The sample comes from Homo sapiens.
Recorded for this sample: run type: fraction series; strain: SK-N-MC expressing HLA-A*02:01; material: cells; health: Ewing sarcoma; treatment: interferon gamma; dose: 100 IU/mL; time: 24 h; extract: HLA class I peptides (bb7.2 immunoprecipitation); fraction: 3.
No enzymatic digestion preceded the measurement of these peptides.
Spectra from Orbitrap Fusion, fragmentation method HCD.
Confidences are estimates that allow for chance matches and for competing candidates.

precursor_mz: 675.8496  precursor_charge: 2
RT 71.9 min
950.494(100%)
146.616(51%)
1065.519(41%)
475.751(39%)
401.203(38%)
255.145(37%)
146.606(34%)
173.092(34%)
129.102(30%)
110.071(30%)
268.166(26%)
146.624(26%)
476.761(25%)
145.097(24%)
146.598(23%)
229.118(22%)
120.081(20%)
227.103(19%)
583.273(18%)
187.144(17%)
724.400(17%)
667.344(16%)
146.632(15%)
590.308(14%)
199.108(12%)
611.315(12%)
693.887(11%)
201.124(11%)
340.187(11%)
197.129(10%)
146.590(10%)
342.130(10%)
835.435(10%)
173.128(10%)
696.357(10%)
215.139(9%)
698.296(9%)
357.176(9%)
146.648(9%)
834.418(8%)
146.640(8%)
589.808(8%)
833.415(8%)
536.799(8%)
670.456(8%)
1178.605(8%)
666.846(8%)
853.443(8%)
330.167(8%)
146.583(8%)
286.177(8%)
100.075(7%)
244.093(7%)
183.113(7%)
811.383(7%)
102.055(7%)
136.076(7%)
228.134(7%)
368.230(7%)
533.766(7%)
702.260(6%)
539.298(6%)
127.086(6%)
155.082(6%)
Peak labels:
* 100.075 = y1-18
* 102.055 = imm(E)
* 110.071 = imm(H)
* 145.097 = a2
* 155.082 = b2-18
* 173.092 = b2
* 187.144 = int. TI-28
* 197.129 = int. TI-18
* 199.108 = int. PE-28
* 201.124 = int. ID-28
* 215.139 = int. TI
* 227.103 = int. PE
* 228.134 = int. LN
* 229.118 = int. ID
* 244.093 = int. NE
* 255.145 = y2
* 268.166 = b3-18
* 286.177 = b3
* 330.167 = int. TID
* 340.187 = int. PEL
* 342.130 = int. DPE
* 357.176 = int. ELN
* 368.230 = y3
* 401.203 = b4
* 475.751 = y8^2
* 583.273 = int. PELNE
* 589.808 = y10^2
* 611.315 = y5
* 666.846 = precursor-18^2
* 696.357 = int. PELNEI
* 724.400 = y6
* 835.435 = y7-18
* 853.443 = y7
* 950.494 = y8
* 1065.519 = y9
* 1178.605 = y10
Peptide: ATIDPELNEIHV [0.99]
Modified residues: none
Intensity explained: 62%
Source protein: Muskelin (MKLN1, Q9UL63)
Location: 518-529
Precursor neutral mass: 1349.685 Da